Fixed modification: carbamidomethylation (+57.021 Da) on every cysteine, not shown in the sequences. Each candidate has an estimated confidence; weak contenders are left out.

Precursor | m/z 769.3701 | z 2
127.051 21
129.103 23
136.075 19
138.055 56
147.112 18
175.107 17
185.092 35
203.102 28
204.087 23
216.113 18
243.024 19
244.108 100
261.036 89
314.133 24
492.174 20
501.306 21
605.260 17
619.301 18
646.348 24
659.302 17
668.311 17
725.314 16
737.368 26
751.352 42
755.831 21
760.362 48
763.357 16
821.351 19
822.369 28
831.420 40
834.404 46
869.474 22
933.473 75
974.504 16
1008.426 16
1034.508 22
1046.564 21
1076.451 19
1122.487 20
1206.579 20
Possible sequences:
- TTECIVADM(+15.99)PEKK (prob. 99%)
Theoretical neutral mass: 1536.7164 Da; Precursor error: +6.0 ppm; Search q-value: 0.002; Residues whose order the peaks leave open: D8-M9, P10-K12
Assignments: 129.103 y1-H2O, 147.112 y1, 175.107 a2, 185.092 b2-H2O, 203.102 b2, 314.133 b3-H2O, 492.174 b4, 501.306 y4, 605.260 b5, 659.302 y11-H2O²⁺, 668.311 y11²⁺, 737.368 precursor-CH4SO²⁺, 760.362 precursor-H2O²⁺, 763.357 y6, 834.404 y7, 869.474 y8-CH4SO, 933.473 y8, 1046.564 y9, 1206.579 y10

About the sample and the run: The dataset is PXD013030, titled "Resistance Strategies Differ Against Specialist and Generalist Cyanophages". Sample details: organism: Synechococcus; treatment: cyanophage infection. The peptides result from digestion with trypsin. Setup: Q Exactive, HCD.